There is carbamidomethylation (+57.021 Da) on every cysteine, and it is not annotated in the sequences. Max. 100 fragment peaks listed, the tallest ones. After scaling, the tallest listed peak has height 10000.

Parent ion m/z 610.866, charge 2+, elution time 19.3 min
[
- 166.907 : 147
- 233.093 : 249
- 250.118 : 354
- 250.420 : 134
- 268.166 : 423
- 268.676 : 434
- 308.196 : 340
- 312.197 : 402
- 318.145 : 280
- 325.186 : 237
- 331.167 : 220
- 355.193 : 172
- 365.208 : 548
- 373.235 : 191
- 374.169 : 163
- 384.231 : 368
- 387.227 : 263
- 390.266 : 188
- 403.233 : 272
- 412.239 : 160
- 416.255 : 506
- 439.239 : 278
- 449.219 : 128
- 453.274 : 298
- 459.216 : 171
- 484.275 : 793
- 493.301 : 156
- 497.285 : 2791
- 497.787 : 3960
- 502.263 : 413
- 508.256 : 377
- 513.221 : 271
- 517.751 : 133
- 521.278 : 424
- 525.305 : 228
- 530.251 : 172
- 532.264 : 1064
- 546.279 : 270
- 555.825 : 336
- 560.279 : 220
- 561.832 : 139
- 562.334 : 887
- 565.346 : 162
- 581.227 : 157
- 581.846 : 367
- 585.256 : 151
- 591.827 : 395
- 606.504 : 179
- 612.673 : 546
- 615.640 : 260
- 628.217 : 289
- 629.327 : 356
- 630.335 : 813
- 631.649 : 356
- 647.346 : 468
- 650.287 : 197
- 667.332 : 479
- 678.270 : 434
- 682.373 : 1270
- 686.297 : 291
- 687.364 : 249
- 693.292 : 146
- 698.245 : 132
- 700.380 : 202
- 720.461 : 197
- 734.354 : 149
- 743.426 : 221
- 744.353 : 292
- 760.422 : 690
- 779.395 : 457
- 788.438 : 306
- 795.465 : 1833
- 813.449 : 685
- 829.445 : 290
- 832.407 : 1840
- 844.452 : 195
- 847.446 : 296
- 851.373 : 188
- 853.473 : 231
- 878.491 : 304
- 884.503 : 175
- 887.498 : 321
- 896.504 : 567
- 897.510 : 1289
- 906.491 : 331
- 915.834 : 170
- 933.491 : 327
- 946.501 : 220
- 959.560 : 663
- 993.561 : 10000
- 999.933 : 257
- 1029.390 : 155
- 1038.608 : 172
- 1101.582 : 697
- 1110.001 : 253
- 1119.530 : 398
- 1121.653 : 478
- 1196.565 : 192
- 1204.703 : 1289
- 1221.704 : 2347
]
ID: VKPTLATYLSK
Conf.: 0.99
PTMs: none | Elemental formula: C57H97N13O16 | Matched intensity: 33% | Cleavages seen: 5 of 10 | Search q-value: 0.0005
Annotation: y9 (993.561), y9(2+) (497.285), y7 (795.465), y6 (682.373), internal PTLAT (484.275), y8 (896.504), y10 (1121.653), b3-NH3 (308.196), y8-H2O (878.491)

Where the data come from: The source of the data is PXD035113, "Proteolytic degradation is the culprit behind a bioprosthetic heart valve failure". Organism: Homo sapiens. Enzyme used for proteolysis: trypsin. MS instrument: maXis.